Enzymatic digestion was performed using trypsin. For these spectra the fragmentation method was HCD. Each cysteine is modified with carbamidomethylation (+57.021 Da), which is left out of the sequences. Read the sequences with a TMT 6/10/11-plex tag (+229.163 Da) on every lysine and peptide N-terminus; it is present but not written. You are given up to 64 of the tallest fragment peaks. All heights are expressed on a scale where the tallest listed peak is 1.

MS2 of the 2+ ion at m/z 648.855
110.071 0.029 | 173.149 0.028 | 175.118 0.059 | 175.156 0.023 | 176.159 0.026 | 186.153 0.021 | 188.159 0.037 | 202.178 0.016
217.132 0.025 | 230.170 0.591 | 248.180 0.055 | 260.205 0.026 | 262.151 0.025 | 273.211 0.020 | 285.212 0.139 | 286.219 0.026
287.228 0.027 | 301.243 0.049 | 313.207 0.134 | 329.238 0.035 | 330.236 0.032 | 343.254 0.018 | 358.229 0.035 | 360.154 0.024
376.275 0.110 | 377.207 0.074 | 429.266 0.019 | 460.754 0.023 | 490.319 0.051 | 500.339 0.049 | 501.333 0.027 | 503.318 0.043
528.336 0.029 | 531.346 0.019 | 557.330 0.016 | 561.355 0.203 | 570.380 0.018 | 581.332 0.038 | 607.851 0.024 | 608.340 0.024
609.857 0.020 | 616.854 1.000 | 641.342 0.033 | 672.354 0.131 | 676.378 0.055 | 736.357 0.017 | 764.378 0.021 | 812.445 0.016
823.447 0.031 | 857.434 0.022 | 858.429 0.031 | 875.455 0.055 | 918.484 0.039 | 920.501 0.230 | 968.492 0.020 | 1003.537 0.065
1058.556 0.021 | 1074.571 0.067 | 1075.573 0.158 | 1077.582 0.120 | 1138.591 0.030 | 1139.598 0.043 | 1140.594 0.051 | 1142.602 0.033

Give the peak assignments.
230.170 [cleaved tag] | 376.275 [y1+] | 377.207 [b1+] | 460.754 [y6++] | 490.319 [y2+] | 557.330 [b3-CH4SO+] | 561.355 [y3+] | 616.854 [p-CH4SO++] | 672.354 [b4-CH4SO+] | 676.378 [y4+] | 736.357 [b4+] | 823.447 [y5+] | 857.434 [b6-CH4SO+] | 920.501 [y6+]

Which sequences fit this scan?
M(+15.99)PFDANK (confidence 0.99)

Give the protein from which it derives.
Beta-catenin-like protein 1 (CTNNBL1, Q8WYA6, Homo sapiens), residues 253 to 259; it is shared, with other genes numbering 1.

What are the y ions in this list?
y1, y2, y3, y4, y5 and y6.

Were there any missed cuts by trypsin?
None were missed.

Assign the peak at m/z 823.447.
The peak at m/z 823.447 belongs to y5+, i.e. the last 5 residues (FDANK), charge 1+.